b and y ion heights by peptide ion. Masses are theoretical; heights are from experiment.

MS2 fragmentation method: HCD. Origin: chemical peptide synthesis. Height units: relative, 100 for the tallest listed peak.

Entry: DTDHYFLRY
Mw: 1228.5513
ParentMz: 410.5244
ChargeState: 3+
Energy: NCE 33
mz_array: [182.081, 217.082, 338.182, 449.732, 451.266, 469.168, 507.246, 557.769, 598.335, 761.398, 898.457]
intensity_array: [23, 4, 35, 30, 74, 3, 12, 4, 100, 96, 6]
label: ["y1", "b2", "y2", "y6^2", "y3", "b4", "y7^2", "y8^2", "y4", "y5", "y6"]

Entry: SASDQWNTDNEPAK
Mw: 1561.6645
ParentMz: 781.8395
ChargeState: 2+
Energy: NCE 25
mz_array: [147.113, 159.076, 246.108, 315.203, 361.135, 444.245, 489.194, 558.288, 601.775, 673.315, 675.273, 702.805, 774.363, 888.406, 1074.485, 1202.544, 1248.476]
intensity_array: [9, 22, 14, 83, 19, 8, 28, 14, 8, 36, 19, 27, 63, 100, 78, 19, 15]
label: ["y1", "b2", "b3", "y3", "b4", "y4", "b5", "y5", "y10^2", "y6", "b6", "y12^2", "y7", "y8", "y9", "y10", "b11"]

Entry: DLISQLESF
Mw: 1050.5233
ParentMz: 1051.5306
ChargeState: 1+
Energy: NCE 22
mz_array: [229.118, 253.118, 342.202, 429.234, 495.245, 557.293, 623.304, 670.377, 710.336, 799.420, 823.420, 886.452]
intensity_array: [9, 3, 26, 7, 9, 45, 18, 100, 38, 91, 10, 56]
label: ["b2", "y2", "b3", "b4", "y4", "b5", "y5", "b6", "y6", "b7", "y7", "b8"]

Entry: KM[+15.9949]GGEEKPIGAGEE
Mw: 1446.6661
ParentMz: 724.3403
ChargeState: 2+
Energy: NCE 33
mz_array: [148.060, 276.138, 277.103, 333.159, 334.124, 390.181, 405.162, 437.210, 462.183, 493.752, 519.223, 522.263, 557.782, 575.267, 586.292, 586.775, 648.266, 650.814, 660.293, 672.320, 776.361, 800.415, 929.457, 986.498, 1043.519, 1115.521, 1171.578, 1172.543, 1319.578]
intensity_array: [28, 26, 7, 4, 20, 4, 11, 6, 32, 10, 13, 11, 26, 11, 9, 7, 26, 35, 10, 100, 30, 18, 15, 27, 6, 10, 4, 43, 16]
label: ["y1", "b2", "y2", "b3", "y3", "b4", "y4", "b8^2", "y5", "b9^2", "b5", "b10^2", "b11^2", "y6", "b12^2", "y12^2", "b6", "b13^2", "y13^2", "y7", "b7", "y8", "y9", "b9", "b10", "y11", "b12", "y12", "y13"]

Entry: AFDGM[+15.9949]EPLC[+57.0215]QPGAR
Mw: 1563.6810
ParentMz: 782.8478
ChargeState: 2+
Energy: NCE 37
mz_array: [175.119, 219.113, 246.156, 303.178, 334.140, 400.230, 449.732, 528.289, 688.320, 801.404, 898.456, 1027.499, 1231.556, 1346.583]
intensity_array: [14, 7, 1, 4, 2, 50, 1, 9, 17, 9, 100, 19, 1, 1]
label: ["y1", "b2", "y2", "y3", "b3", "y4", "y8^2", "y5", "y6", "y7", "y8", "y9", "y11", "y12"]

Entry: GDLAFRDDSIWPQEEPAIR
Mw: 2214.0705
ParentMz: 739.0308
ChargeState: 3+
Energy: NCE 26
mz_array: [175.119, 286.140, 421.722, 456.293, 470.248, 545.762, 563.288, 585.336, 638.801, 660.346, 687.328, 714.378, 842.437, 890.400, 929.958, 939.489, 965.476, 977.432, 1090.516, 1125.569, 1276.596]
intensity_array: [2, 2, 1, 13, 100, 1, 23, 7, 7, 1, 2, 18, 10, 3, 2, 77, 1, 8, 48, 5, 35]
label: ["y1", "b3", "y7^2", "y4", "y8^2", "b10^2", "y9^2", "y5", "b11^2", "b6", "b12^2", "y6", "y7", "b8", "y15^2", "y8", "y16^2", "b9", "b10", "y9", "b11"]

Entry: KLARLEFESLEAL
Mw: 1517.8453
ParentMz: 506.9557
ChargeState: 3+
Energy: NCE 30
mz_array: [132.102, 203.139, 242.186, 332.182, 429.763, 469.325, 494.285, 537.801, 594.343, 658.864, 694.383, 711.451, 858.520, 987.562, 1074.594, 1187.678]
intensity_array: [100, 53, 7, 2, 2, 2, 11, 60, 63, 99, 39, 7, 5, 9, 10, 5]
label: ["y1", "y2", "b2", "y3", "b7^2", "b4", "b8^2", "b9^2", "b10^2", "b11^2", "b12^2", "b6", "b7", "b8", "b9", "b10"]

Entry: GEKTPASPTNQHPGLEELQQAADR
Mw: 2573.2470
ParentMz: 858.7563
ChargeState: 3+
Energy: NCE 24
mz_array: [175.119, 315.166, 416.214, 624.802, 663.836, 853.416, 952.466, 995.982, 1031.501, 1059.506, 1072.024, 1080.027, 1130.551, 1248.597, 1326.665]
intensity_array: [5, 18, 37, 8, 13, 24, 13, 8, 3, 3, 5, 100, 24, 5, 11]
label: ["y1", "b3", "b4", "b12^2", "y12^2", "y15^2", "y17^2", "y18^2", "y19^2", "y9", "b20^2", "y20^2", "y21^2", "b12", "y12"]

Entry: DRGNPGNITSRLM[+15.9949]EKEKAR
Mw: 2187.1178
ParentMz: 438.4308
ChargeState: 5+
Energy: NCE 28
mz_array: [175.119, 222.104, 246.156, 270.630, 272.135, 299.141, 316.198, 329.157, 356.162, 374.251, 390.199, 412.704, 421.899, 443.200, 454.237, 455.582, 493.277, 503.294, 531.291, 550.298, 582.649, 597.274, 632.346, 682.869, 711.317, 739.411, 796.433]
intensity_array: [8, 2, 4, 3, 3, 15, 4, 4, 5, 5, 4, 2, 13, 100, 2, 75, 35, 10, 40, 19, 5, 12, 8, 43, 12, 4, 1]
label: ["y1", "b4^2", "y2", "b5^2", "b2", "b6^2", "y5^2", "b3", "b7^2", "y3", "b11^3", "b8^2", "y10^3", "b4", "y7^2", "y11^3", "y12^3", "y4", "y13^3", "y14^3", "y15^3", "b6", "y10^2", "y11^2", "b7", "y12^2", "y13^2"]

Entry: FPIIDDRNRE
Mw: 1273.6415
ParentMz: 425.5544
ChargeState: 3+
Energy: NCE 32
mz_array: [245.128, 287.656, 345.170, 402.683, 459.225, 515.767, 564.301, 574.306]
intensity_array: [4, 11, 48, 6, 59, 89, 100, 3]
label: ["b2", "y4^2", "y5^2", "y6^2", "y7^2", "y8^2", "b9^2", "y4"]

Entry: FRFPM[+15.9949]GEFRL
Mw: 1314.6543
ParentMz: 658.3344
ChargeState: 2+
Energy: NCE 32
mz_array: [304.177, 433.215, 435.271, 451.245, 506.750, 592.787, 621.336, 695.333, 752.355, 865.424, 881.397, 1012.492, 1028.466]
intensity_array: [53, 20, 100, 27, 13, 27, 20, 7, 7, 33, 47, 20, 7]
label: ["b2", "y7^2", "y3", "b3", "y8^2", "b9^2", "y5", "b5", "b6", "y7", "b7", "y8", "b8"]